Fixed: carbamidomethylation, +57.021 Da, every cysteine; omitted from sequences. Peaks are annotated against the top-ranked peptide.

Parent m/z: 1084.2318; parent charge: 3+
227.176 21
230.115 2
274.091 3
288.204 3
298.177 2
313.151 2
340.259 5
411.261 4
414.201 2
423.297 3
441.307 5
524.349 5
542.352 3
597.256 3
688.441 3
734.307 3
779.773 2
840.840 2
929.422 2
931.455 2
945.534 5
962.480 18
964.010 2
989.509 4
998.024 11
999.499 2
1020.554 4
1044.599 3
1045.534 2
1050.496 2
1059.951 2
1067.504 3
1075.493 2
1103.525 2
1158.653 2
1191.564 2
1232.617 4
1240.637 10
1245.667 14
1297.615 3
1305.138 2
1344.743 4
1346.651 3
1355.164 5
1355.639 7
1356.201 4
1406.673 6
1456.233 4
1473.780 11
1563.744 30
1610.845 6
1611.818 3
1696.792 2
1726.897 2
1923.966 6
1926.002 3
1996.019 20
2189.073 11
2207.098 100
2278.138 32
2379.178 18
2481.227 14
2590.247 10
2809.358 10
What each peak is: [(288.20, "y2 +IR"), (688.44, "y6"), (945.53, "y8 +QE"), (1158.65, "y10 +NV"), (1245.67, "y11 +S"), (1344.74, "y12 +V"), (1473.78, "y13 +E"), (1610.85, "y14 +H"), (1923.97, "y17 +PTN(+0.98)"), (962.48, "y17++"), (998.02, "y18++ +A"), (2278.14, "y21 +APD"), (2379.18, "y22 +T"), (1240.64, "y23++ +T"), (1355.16, "y25++ +TQ"), (1456.23, "y27++ +TT"), (227.18, "b2 +LI"), (340.26, "b3 +L"), (441.31, "b4 +T"), (542.35, "b5 +T"), (1044.60, "b10"), (2207.10, "b21"), (989.51, "y18-NH3++"), (2590.25, "y24-H2O"), (1346.65, "y25-NH3++"), (423.30, "b4-H2O"), (524.35, "b5-H2O"), (2189.07, "b21-H2O"), (230.12, "int(TQ)"), (597.26, "int(PDAPTN(+0.98))")]
Sequences that fit:
#1 LILTTTQTTAPDAPTN(+0.98)HEVSNVQETSIVIR 0.95
Mods: deamidation on N16 | Elemental formula: C139H232N38O51 | Mass error: +0.2 ppm | Cleavages seen: 19 of 29 | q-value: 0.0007 | Source protein: Fibronectin (fn1b, A2CEW3) | Residues: 801-830 | Organism: Danio rerio | Observed mass: 3249.674 Da | Stretches of unproven order: T6-Q7, P11-D12, P14-N16, Q23-E24, T25-V28, I29-R30

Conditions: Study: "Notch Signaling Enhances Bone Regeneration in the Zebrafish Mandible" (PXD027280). The origin of the sample is Danio rerio. Sample conditions: material: regenerating mandible tissue. Digestion enzyme: trypsin. Acquisition instrument: Q Exactive HF. Fragment m/z values are singly charged equivalents where a charge could be assigned, and as recorded otherwise.